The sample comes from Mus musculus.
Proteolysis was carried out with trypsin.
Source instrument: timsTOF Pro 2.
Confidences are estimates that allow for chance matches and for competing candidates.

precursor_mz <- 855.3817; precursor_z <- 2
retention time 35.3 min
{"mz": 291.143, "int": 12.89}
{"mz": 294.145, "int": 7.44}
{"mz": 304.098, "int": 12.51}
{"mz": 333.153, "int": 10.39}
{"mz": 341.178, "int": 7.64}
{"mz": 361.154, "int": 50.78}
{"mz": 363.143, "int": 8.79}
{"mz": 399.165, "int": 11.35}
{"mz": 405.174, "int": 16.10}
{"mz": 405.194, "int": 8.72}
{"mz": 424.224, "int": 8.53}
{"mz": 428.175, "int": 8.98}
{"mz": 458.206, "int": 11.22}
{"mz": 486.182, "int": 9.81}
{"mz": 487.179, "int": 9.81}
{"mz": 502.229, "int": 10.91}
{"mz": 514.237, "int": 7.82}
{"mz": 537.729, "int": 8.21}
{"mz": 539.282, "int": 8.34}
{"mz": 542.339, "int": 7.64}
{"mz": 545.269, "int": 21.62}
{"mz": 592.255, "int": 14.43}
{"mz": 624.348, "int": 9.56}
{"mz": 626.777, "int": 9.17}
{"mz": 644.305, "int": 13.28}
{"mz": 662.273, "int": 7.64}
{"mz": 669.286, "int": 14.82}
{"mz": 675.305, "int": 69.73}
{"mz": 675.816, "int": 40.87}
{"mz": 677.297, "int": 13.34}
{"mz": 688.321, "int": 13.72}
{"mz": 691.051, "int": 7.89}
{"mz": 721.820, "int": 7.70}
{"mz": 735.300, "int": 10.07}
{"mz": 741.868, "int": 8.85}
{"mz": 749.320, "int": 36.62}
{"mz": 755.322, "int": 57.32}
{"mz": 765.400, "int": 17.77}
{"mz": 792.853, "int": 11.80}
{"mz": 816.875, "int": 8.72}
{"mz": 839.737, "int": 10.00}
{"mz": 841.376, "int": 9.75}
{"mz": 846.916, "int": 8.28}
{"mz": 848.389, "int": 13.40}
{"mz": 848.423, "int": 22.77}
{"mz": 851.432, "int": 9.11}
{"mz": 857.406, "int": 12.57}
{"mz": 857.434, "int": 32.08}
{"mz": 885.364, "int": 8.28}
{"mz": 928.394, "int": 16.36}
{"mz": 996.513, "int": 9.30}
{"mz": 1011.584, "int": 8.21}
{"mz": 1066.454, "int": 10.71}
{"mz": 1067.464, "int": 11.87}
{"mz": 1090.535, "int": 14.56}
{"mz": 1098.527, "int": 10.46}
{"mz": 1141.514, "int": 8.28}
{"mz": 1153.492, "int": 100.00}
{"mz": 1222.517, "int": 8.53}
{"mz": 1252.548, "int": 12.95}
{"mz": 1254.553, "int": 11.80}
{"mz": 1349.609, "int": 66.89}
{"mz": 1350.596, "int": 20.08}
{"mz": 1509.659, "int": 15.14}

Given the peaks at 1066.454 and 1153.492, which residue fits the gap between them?
The spacing of 87.038 matches serine (S), whose residue mass is 87.032.

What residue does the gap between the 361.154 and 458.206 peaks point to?
The gap equals 97.052 and corresponds to proline (P), which has a residue mass of 97.053.

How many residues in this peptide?
Its length is 14 residues.

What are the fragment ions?
405.174 -> y3 +DDR, 749.320 -> y6 +SAW, 848.389 -> y7 +V, 1066.454 -> y8 +W(diox), 1153.492 -> y9 +S, 1252.548 -> y10 +V, 626.777 -> y10++, 1349.609 -> y11 +P, 675.305 -> y11++, 755.322 -> y12++ +C(cam), 361.154 -> b3 +SLC(cam), 458.206 -> b4 +P, 644.305 -> b6 +VS, 502.229 -> int(PVSW(diox)), 1067.464 -> y8 isotope

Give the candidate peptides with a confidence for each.
SLC(cam)PVSW(diox)VSAWDDR
Probability correct: 0.90

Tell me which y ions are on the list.
y3, y6, y7, y8, y9, y10, y11 and y12.